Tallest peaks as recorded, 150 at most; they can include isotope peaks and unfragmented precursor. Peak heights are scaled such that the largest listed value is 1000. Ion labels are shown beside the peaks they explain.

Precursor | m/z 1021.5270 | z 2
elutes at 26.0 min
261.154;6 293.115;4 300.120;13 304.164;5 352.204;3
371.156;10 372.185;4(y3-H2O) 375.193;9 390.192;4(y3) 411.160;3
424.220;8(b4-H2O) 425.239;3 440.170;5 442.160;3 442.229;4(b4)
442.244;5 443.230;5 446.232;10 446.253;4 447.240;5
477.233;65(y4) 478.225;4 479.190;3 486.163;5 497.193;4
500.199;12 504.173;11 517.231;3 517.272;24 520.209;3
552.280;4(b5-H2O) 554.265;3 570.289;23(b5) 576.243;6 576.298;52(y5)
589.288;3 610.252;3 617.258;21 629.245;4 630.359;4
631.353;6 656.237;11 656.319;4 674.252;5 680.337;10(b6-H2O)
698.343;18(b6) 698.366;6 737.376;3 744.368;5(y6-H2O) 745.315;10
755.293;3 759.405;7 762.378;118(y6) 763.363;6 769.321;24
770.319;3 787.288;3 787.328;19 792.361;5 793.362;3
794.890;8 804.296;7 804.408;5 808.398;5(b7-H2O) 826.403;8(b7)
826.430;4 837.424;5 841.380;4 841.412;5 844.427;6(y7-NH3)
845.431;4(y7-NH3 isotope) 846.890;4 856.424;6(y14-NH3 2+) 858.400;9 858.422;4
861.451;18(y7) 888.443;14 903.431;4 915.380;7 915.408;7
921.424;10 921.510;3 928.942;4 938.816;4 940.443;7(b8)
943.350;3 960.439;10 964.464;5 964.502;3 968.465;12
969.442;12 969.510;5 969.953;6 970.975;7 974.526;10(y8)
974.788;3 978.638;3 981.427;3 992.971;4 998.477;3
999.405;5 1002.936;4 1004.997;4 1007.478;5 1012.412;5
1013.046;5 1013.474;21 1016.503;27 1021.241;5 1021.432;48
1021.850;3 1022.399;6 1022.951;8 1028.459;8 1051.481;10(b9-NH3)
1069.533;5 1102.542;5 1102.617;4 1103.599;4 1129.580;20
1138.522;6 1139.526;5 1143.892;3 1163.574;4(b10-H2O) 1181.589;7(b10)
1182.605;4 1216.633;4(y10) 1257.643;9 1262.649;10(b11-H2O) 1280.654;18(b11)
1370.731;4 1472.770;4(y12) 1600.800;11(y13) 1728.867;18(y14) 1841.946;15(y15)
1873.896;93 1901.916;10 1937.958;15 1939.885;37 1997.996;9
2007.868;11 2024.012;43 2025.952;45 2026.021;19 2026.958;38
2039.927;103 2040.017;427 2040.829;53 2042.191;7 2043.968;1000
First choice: EAIQQQQNQLVWVSE(+57.02)GK
Estimated confidence: possible
Not ruled out: EAIQQQQNQLVWVSEGK(+57.02) - unlikely

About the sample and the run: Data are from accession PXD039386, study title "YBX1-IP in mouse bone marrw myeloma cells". Species of origin: Mus musculus. Cell lysis, YBX1 immunoprecipitation, SDS-PAGE, in-gel reduction (DTT), alkylation (iodoacetamide) and trypsin digestion, peptide extraction with acetonitrile/formic acid; LC-MS/MS on Q Exactive HF. Sample conditions: material: bone marrow myeloma cells; treatment: immunoprecipitation with anti-YBX1 antibody; extract: YBX1 immunoprecipitate, in-gel trypsin digest. The proteins underwent trypsin digestion. The spectra come from Q Exactive HF, and fragmentation was by CID.